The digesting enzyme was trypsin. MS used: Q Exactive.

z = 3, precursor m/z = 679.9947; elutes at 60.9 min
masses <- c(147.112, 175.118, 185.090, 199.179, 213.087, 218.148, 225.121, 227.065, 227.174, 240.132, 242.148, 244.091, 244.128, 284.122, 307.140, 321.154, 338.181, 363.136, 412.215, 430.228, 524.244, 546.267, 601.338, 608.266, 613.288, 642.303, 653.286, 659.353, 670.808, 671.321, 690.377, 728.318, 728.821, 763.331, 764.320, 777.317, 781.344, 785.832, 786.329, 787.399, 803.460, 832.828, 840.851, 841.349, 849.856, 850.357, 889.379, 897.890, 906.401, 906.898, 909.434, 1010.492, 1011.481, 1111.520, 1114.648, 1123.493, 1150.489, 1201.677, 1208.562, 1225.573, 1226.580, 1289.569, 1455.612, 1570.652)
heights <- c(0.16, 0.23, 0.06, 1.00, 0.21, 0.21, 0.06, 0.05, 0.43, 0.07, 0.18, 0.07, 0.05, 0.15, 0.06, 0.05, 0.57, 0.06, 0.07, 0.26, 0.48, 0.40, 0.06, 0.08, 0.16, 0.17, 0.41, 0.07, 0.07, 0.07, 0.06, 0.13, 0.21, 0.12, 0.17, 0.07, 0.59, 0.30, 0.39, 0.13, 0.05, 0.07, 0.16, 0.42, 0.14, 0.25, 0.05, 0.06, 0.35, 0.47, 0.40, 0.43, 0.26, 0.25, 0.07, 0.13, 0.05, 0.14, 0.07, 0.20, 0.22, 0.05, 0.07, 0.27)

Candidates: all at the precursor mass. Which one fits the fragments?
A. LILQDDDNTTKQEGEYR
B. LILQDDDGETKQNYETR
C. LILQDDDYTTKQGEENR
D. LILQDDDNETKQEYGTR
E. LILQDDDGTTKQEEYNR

A

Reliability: 0.99
Fragment matches: 199.18: a2+ | 781.34: y6+ | 338.18: y2+ | 524.24: y4+ | 906.90: y15++ isotope | 227.17: b2+ | 1010.49: y8+ | 841.35: y14-NH3++ | 653.29: y5+ | 909.43: y7+ | 786.33: y13++ isotope | 906.40: y15++ | 785.83: y13++ | 1570.65: y13+ | 850.36: y14++ isotope | 1111.52: y9+ | 175.12: y1+ | 1226.58: y10+ isotope | 728.82: y12++ isotope | 1225.57: y10+ | 242.15: internal LQ | 764.32: y6-NH3+ | 840.85: y14-H2O++ | 613.29: y10++ | 849.86: y14++ | 728.32: y12++ | 763.33: y6-H2O+ | 777.32: y13-NH3++ | 1455.61: y12+ | 670.81: y11++ | 244.09: internal QD | 897.89: y15-NH3++ | 321.15: y2-NH3+